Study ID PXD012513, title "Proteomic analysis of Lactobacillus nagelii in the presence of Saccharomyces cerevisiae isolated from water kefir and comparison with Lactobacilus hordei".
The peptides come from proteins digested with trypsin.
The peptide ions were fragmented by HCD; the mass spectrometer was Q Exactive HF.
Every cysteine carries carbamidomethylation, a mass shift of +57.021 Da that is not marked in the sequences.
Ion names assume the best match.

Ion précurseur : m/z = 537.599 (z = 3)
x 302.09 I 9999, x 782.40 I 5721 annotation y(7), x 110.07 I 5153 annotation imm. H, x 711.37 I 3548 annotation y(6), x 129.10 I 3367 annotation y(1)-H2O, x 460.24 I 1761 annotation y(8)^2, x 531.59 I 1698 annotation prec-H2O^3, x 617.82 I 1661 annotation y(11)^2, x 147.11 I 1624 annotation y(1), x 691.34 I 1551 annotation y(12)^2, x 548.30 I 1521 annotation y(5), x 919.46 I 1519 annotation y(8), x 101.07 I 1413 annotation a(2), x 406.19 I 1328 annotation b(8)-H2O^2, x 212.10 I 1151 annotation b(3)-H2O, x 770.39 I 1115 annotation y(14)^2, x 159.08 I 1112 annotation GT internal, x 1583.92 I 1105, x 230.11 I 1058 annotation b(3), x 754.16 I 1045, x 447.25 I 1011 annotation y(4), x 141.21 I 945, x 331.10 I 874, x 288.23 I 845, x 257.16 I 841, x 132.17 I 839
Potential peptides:
#1 AGTM(ox)TTIHAYTATQK: 99%
Elemental formula: C68H111N19O24S
Intensity explained: 69%
Backbone bonds with an ion: 9 of 14
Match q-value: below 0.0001
Order taken from the database: G2-T3, T5-I7, A12-Q14